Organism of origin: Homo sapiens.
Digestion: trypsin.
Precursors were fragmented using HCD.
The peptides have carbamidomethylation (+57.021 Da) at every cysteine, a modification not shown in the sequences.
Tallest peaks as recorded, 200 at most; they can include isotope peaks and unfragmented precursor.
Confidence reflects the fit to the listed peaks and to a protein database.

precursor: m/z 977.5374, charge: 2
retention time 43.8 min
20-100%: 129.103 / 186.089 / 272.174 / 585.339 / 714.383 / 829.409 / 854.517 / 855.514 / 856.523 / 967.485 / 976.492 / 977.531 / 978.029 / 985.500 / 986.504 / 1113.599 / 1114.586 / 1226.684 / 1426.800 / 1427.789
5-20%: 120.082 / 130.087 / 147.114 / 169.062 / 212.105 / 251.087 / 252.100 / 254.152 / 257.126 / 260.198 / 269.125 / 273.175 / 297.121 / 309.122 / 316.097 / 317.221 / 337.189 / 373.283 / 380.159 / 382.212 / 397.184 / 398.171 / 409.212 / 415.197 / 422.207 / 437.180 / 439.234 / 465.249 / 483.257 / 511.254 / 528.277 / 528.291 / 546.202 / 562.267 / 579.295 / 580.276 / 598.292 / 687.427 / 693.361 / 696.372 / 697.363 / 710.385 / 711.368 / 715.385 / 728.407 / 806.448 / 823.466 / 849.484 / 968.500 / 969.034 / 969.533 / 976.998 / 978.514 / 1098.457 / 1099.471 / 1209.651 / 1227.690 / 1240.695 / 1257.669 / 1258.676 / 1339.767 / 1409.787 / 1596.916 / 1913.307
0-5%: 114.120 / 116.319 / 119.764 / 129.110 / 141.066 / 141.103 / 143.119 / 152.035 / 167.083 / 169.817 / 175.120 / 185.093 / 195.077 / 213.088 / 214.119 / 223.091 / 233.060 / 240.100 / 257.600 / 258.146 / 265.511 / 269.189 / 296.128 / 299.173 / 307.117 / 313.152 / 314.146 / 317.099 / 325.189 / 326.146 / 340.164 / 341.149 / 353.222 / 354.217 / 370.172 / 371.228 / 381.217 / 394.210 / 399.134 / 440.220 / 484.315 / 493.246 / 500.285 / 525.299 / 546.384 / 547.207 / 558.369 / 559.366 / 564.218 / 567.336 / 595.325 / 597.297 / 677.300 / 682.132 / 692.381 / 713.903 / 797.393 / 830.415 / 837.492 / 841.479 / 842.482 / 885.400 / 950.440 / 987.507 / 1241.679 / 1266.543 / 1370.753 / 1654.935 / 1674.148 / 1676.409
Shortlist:
#1 ANATGISLIKGVDEGPNGLK, probability 0.99
Modifications: none | Molecular formula: C84H144N24O29 | Matched intensity: 49% | Protein match: Glycerol-3-phosphate dehydrogenase [NAD(+)], cytoplasmic (GPD1, P21695) | Residues: 111-130 | Protein's organism: Homo sapiens | Order taken from the database: A1-N2, G11-V12, G15-N17
Fragment matches:
ion	m/z
y1	147.114
y2	260.198
y3	317.221
y6	585.339
y7	714.383
y8	829.409
y10	985.500
y11	1113.599
y12	1226.684
y13	1339.767
y14	1426.800
y14(2+)	713.903
y16	1596.916
y17(2+)	849.484
b2	186.089
b3	257.126
b5	415.197
b6	528.277
b8	728.407
b9	841.479
b13	1240.695
y1-H2O	129.103
y1-NH3	130.087
y7-H2O	696.372
y7-NH3	697.363
y10-H2O	967.485
y12-NH3	1209.651
y14-NH3	1409.787
b2-NH3	169.062
b3-NH3	240.100
b4-H2O	340.164
b4-NH3	341.149
b5-H2O	397.184
b5-NH3	398.171
b6-NH3	511.254
b7-H2O	597.297
b7-NH3	598.292
b8-H2O	710.385
b8-NH3	711.368
b9-H2O	823.466
a6	500.285
precursor-NH3(2+)	969.034
PN internal	212.105
GIS internal	258.146
GPN internal	269.125
GPNG internal	326.146
GISL internal	371.228
PNGL internal	382.212
y7 13C	715.385
y8 13C	830.415
precursor-NH3(2+) 13C	969.533
y10 13C	986.504
y10 13C2	987.507
y12 13C	1227.690